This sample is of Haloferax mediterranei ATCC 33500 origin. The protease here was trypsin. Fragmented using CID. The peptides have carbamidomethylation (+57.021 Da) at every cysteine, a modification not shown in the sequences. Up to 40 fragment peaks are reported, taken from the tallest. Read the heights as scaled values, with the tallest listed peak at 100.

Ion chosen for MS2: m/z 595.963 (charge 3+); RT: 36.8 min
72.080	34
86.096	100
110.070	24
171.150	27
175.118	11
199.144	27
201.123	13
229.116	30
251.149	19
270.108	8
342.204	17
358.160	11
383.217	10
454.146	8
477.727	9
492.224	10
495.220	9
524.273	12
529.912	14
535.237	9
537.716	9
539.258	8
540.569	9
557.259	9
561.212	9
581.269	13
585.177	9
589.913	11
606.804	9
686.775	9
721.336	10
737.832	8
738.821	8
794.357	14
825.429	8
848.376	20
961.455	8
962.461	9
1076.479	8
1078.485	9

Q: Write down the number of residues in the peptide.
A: 15 residues in total.

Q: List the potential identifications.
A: VVLHMDHEEAIEHAR [0.99]

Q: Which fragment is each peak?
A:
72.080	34 Imm-V
86.096	100 Imm-L/I
110.070	24 Imm-H
171.150	27 a2
175.118	11 y1
199.144	27 b2
201.123	13 unassigned
229.116	30 unassigned
251.149	19 internal-LH
270.108	8 unassigned
342.204	17 unassigned
358.160	11 unassigned
383.217	10 y3
454.146	8 unassigned
477.727	9 y8²⁺
492.224	10 unassigned
495.220	9 unassigned
524.273	12 unassigned
529.912	14 y13³⁺
535.237	9 unassigned
537.716	9 unassigned
539.258	8 unassigned
540.569	9 unassigned
557.259	9 unassigned
561.212	9 unassigned
581.269	13 b10²⁺
585.177	9 unassigned
589.913	11 unassigned
606.804	9 unassigned
686.775	9 unassigned
721.336	10 unassigned
737.832	8 y12²⁺
738.821	8 unassigned
794.357	14 y13²⁺
825.429	8 y7
848.376	20 unassigned
961.455	8 b8
962.461	9 b8 iso1
1076.479	8 unassigned
1078.485	9 unassigned